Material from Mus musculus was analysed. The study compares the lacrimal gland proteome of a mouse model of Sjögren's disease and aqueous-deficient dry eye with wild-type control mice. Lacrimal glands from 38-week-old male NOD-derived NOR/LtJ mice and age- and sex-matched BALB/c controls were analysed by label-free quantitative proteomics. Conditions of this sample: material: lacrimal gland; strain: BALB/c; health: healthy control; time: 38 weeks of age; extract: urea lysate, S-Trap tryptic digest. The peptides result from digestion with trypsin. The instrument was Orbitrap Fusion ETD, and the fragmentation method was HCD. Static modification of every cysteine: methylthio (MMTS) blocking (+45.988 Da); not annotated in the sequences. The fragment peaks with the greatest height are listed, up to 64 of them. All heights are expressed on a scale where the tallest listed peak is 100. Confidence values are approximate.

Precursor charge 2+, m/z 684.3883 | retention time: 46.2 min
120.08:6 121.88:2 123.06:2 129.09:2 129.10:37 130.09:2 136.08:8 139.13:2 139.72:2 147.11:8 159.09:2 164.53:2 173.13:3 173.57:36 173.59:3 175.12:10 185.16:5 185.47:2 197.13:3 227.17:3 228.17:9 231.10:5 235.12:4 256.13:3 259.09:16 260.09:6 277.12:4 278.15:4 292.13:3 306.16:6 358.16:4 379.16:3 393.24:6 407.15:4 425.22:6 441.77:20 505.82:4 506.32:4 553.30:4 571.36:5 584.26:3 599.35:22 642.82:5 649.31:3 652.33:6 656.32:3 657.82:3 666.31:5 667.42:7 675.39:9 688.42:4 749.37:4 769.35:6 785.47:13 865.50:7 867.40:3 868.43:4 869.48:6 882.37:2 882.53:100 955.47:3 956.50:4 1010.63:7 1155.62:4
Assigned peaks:
882.53  y8
441.77  y8(2+)
259.09  b2
785.47  y7
175.12  y1
228.17  internal VK
675.39  p-H2O(2+)
865.50  y8-NH3
1010.63  y9
393.24  y7(2+)
306.16  y2
231.10  a2
506.32  y9(2+) iso1
688.42  y6
505.82  y9(2+)
358.16  b3
Putative IDs:
* EEVKPPGIVIMR	99%
Mods: none
Elemental formula: C61H106N16O17S
Theoretical neutral mass: 1366.7643 Da
Precursor error: -1.6 ppm
Intensity explained: 45%
Bond coverage: 7 of 11
Protein match: Phytanoyl-CoA dioxygenase, peroxisomal (Phyh, O35386)
Precursor neutral mass: 1366.762 Da
Residues the ladder does not order: G7-I10